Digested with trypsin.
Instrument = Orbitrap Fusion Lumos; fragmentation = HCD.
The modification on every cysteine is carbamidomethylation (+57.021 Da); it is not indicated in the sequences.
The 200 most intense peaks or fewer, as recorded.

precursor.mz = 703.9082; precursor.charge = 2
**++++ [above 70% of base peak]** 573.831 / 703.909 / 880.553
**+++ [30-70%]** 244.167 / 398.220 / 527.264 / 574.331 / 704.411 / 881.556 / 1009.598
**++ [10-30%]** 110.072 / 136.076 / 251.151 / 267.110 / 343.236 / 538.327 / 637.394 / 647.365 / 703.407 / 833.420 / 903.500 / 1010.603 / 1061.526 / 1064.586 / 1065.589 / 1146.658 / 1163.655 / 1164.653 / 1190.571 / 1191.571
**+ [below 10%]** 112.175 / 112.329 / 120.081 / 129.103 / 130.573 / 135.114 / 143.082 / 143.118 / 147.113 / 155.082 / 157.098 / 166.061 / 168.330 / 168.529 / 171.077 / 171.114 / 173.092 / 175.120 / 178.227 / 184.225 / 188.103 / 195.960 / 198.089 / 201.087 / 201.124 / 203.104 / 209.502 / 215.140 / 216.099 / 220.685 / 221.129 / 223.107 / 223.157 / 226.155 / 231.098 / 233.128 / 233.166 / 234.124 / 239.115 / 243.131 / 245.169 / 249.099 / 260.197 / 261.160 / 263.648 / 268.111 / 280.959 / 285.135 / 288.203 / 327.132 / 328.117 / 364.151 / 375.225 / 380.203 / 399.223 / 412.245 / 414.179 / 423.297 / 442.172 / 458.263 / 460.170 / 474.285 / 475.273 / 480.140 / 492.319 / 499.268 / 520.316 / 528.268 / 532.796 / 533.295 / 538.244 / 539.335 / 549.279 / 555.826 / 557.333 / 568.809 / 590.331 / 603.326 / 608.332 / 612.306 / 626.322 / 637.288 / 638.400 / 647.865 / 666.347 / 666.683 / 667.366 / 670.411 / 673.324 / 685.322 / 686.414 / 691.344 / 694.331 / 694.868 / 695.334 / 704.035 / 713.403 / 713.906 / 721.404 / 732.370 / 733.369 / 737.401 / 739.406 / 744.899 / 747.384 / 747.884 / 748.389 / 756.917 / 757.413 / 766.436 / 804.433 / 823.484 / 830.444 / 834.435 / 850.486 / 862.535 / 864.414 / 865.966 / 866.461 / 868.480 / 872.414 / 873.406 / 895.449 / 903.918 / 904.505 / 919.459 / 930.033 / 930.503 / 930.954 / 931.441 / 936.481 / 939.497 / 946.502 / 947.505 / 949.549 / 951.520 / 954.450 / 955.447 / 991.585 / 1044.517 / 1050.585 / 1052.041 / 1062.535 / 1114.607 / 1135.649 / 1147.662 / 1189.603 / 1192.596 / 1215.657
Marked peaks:
mz,ion
147.113,y1 +K
244.167,y2 +P
343.236,y3 +V
458.263,y4 +D
557.333,y5 +V
670.411,y6 +L
880.553,y8 +PL
1009.598,y9 +E
1146.658,y10 +H
573.831,y10++
647.365,y11++ +F
261.160,b2 +LF
398.220,b3 +H
527.264,b4 +E
737.401,b6 +PL
850.486,b7 +L
949.549,b8 +V
1064.586,b9 +D
532.796,b9++
1163.655,b10 +V
129.103,y1-H2O
226.155,y2-H2O
991.585,y9-H2O
233.166,a2
499.268,a4
1135.649,a10
703.909,p++
239.115,internal HE-CO
249.099,internal HE-H2O
267.110,internal HE
285.135,internal FH
414.179,internal FHE
423.297,internal PLLV
538.327,internal PLLVD
637.394,internal PLLVDV
110.072,imm(H)
120.081,imm(F)
245.169,y2 M+1
268.111,internal HE M+1
399.223,b3 M+1
528.268,b4 M+1
533.295,b9++ M+1
539.335,internal PLLVD M+1
574.331,y10++ M+1
638.400,internal PLLVDV M+1
647.865,y11++ M+1
704.411,p++ M+1
881.556,y8 M+1
1010.603,y9 M+1
1065.589,b9 M+1
1147.662,y10 M+1
1164.653,b10 M+1
Best candidate: LFHEPLLVDVPK
Probability: 0.99
Close rivals: n/a
Molecular formula: C68H107N15O17
Share of listed intensity explained: 64%
Observed mass: 1405.802 Da
Order taken from the database: P5-L6